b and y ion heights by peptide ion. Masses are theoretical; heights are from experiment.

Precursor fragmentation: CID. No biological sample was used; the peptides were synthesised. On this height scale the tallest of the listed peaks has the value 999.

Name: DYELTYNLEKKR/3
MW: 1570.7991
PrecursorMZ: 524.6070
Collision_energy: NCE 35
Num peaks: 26
152.111 1 y2²⁺
175.119 32 y1
216.158 28 y3²⁺
279.098 333 b2
303.214 17 y2
337.221 7 y5²⁺
394.243 59 y6²⁺
408.140 242 b3
431.309 37 y3
475.775 303 y7²⁺
526.298 6 y8²⁺
560.352 41 y4
582.840 999 y9²⁺
622.272 32 b5
635.304 2 b10²⁺
673.436 27 y5
699.351 3 b11²⁺
728.893 22 y11²⁺
785.335 1 b6
787.478 50 y6
899.378 1 b7
950.542 2 y7
1012.462 1 b8
1051.589 1 y8
1141.505 1 b9
1269.600 1 b10

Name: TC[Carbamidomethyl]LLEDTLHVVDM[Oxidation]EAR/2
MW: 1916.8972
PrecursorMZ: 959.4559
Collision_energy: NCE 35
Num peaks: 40
375.170 181 b3
375.199 181 y3
486.732 26 y8²⁺
488.254 87 b4
522.234 528 y4
542.261 9 b9²⁺
543.274 2 y9²⁺
591.795 5 b10²⁺
593.798 20 y10²⁺
617.296 77 b5
637.261 275 y5
641.329 12 b11²⁺
651.311 48 y11²⁺
698.842 12 b12²⁺
715.833 64 y12²⁺
732.323 117 b6
736.329 557 y6
772.360 184 b13²⁺
772.375 184 y13²⁺
828.917 278 y14²⁺
833.371 130 b7
835.398 542 y7
872.400 13 b15²⁺
908.932 843 y15²⁺
946.455 136 b8
972.457 746 y8
1083.514 520 b9
1085.541 303 y9
1182.582 697 b10
1186.589 497 y10
1281.651 465 b11
1301.615 447 y11
1396.678 999 b12
1430.658 334 y12
1543.713 155 b13
1543.742 155 y13
1656.826 45 y14
1672.756 134 b14
1743.793 75 b15
1816.857 1 y15

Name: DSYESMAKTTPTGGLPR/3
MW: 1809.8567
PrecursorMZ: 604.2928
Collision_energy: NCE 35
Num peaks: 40
175.119 95 y1
193.132 5 y3²⁺
203.066 69 b2
250.153 13 y5²⁺
272.172 63 y2
349.203 966 y7²⁺
366.130 50 b3
385.256 53 y3
399.727 238 y8²⁺
442.277 177 y4
450.251 110 y9²⁺
456.692 171 b8²⁺
495.172 198 b4
499.299 404 y5
507.216 141 b9²⁺
514.298 191 y10²⁺
549.817 522 y11²⁺
557.740 333 b10²⁺
600.346 22 y6
606.266 14 b11²⁺
615.337 188 y12²⁺
656.790 185 b12²⁺
658.853 521 y13²⁺
685.301 195 b13²⁺
697.399 999 y7
713.245 163 b6
723.375 350 y14²⁺
784.282 509 b7
798.447 113 y8
804.906 179 y15²⁺
818.880 150 b16²⁺
848.422 48 y16²⁺
899.495 87 y9
912.377 63 b8
1013.424 78 b9
1027.589 8 y10
1098.627 7 y11
1114.472 434 b10
1211.525 4 b11
1229.667 6 y12

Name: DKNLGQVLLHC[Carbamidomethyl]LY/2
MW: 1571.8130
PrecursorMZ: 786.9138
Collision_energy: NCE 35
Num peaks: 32
244.129 18 b2
295.165 15 y2
358.172 33 b3
378.206 1 b7²⁺
455.196 108 y3
459.249 1 y7²⁺
471.256 66 b4
491.290 1 b9²⁺
523.279 12 y8²⁺
528.278 27 b5
559.819 72 b10²⁺
592.255 400 y4
608.331 27 y10²⁺
639.835 363 b11²⁺
656.336 64 b6
665.353 41 y11²⁺
696.377 999 b12²⁺
705.339 285 y5
729.400 279 y12²⁺
755.405 194 b7
818.423 254 y6
868.489 182 b8
917.491 165 y7
981.573 288 b9
1045.550 44 y8
1102.571 337 y9
1118.632 324 b10
1215.655 106 y10
1278.662 26 b11
1329.698 148 y11
1391.746 4 b12
1457.793 1 y12

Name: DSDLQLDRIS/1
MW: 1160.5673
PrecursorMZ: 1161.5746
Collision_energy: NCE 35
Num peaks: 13
375.235 119 y3
431.177 8 b4
490.262 12 y4
559.236 14 b5
603.346 11 y5
672.320 20 b6
731.405 23 y6
787.347 8 b7
844.489 999 y7
943.448 246 b8
959.516 54 y8
1046.548 712 y9
1056.532 171 b9

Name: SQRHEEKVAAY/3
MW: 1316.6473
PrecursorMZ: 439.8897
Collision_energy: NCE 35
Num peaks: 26
182.081 404 y1
216.098 24 b2
253.118 110 y2
255.133 83 b4²⁺
276.163 1 y5²⁺
319.654 112 b5²⁺
324.155 8 y3
340.684 6 y6²⁺
372.199 48 b3
384.175 70 b6²⁺
405.206 33 y7²⁺
423.224 13 y4
448.223 44 b7²⁺
473.735 35 y8²⁺
497.757 162 b8²⁺
509.258 152 b4
533.275 320 b9²⁺
551.786 137 y9²⁺
568.794 999 b10²⁺
615.815 19 y10²⁺
638.300 43 b5
680.361 56 y6
767.343 64 b6
809.404 40 y7
895.438 3 b7
994.506 1 b8

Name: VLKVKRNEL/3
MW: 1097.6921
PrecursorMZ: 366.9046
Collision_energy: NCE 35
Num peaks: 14
266.148 1 y4²⁺
330.195 157 y5²⁺
362.763 1 b6²⁺
440.323 7 b4
443.777 834 y7²⁺
484.306 91 b8²⁺
500.319 999 y8²⁺
531.289 35 y4
568.418 1 b5
659.383 76 y5
724.519 2 b6
758.452 124 y6
838.562 1 b7
886.547 1 y7

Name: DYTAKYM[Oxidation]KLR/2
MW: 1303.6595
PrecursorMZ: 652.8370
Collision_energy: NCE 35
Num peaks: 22
279.098 103 b2
288.203 71 y2
290.142 1 b5²⁺
363.702 13 y5²⁺
380.145 133 b3
416.298 94 y3
427.749 128 y6²⁺
445.192 2 b7²⁺
451.182 60 b4
463.268 209 y7²⁺
513.792 466 y8²⁺
563.333 845 y4
579.277 41 b5
595.324 999 y9²⁺
726.397 798 y5
742.341 111 b6
854.492 359 y6
889.376 42 b7
925.529 253 y7
1017.471 35 b8
1026.576 113 y8
1130.555 76 b9

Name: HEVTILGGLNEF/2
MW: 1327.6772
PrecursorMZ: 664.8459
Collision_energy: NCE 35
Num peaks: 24
267.109 31 b2
295.129 51 y2
347.200 2 b6²⁺
366.177 36 b3
404.222 5 b8²⁺
409.172 52 y3
460.764 31 b9²⁺
467.225 24 b4
517.785 37 b10²⁺
522.256 31 y4
579.277 44 y5
580.309 148 b5
582.306 999 b11²⁺
636.299 291 y6
693.393 338 b6
749.383 183 y7
750.414 123 b7
807.436 76 b8
862.467 30 y8
920.520 158 b9
963.515 30 y9
1034.563 81 b10
1062.583 9 y10
1163.605 48 b11

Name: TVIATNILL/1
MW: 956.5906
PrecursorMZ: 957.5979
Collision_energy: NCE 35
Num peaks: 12
314.207 2 b3
358.270 2 y3
385.245 7 b4
472.313 16 y4
486.292 15 b5
573.361 30 y5
600.335 95 b6
644.398 45 y6
713.419 701 b7
757.482 97 y7
826.503 999 b8
856.550 2 y8